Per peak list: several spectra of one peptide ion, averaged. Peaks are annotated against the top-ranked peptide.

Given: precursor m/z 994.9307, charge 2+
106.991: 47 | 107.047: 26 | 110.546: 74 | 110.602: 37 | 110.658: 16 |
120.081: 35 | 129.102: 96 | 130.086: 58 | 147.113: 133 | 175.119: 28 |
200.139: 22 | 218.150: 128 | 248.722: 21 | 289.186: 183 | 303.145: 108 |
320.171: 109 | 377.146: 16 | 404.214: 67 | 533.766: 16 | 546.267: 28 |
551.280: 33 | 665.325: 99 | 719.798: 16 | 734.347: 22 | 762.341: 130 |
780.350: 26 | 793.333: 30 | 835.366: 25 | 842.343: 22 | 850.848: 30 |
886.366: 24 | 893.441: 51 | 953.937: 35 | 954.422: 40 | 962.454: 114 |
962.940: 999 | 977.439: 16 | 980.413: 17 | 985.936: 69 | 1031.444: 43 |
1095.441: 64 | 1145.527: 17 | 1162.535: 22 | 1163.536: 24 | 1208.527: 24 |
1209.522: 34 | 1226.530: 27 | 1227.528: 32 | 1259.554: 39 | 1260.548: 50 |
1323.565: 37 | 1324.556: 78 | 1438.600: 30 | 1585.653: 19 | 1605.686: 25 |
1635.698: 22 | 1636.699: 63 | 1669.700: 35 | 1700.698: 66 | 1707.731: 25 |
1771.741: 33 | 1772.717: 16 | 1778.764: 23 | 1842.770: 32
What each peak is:
  962.940 p-64^2
  289.186 y3
  147.113 y1
  762.341 b6
  218.150 y2
  320.171 b2
  303.145 b2-17
  129.102 y1-18
  1324.556 y12-18
  985.936 p-18^2
  404.214 y4
  1700.698 b14
  1095.441 b9
  1636.699 b14-64
  130.086 y1-17
  1260.548 b11-64 13C
  1031.444 b9-64
  1259.554 b11-64
  1323.565 b11
  1669.700 y15
  120.081 Imm-F
  1209.522 y11-18
  551.280 y5
  1771.741 b15
  1227.528 y11
  1842.770 b16
  1438.600 b12
  793.333 b13^2
  850.848 b14^2
  546.267 b4
  1605.686 y15-64
  835.366 y15^2
  1707.731 b15-64
  1163.536 y11-64
  886.366 b15^2
  1208.527 b10
  1778.764 b16-64
  200.139 y2-18
  734.347 a6
  842.343 b14-17^2
  1585.653 b13
  980.413 b8
  719.798 b12^2
  1772.717 b15 13C
Proposed peptide: YRPETDM(+15.99)ADLDN(+0.98)FDAAK
Conf.: 99%
Lower-ranked matches: n/a
Bonds covered: 12 of 16; From protein: Lysine--tRNA ligase, heat inducible (lysU, P0A8N5); Stretches of unproven order: Y1-R2, P3-E4, T5-D6, M7-A8

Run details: Taxonomy: Escherichia coli. The technique used to fragment the peptides was HCD.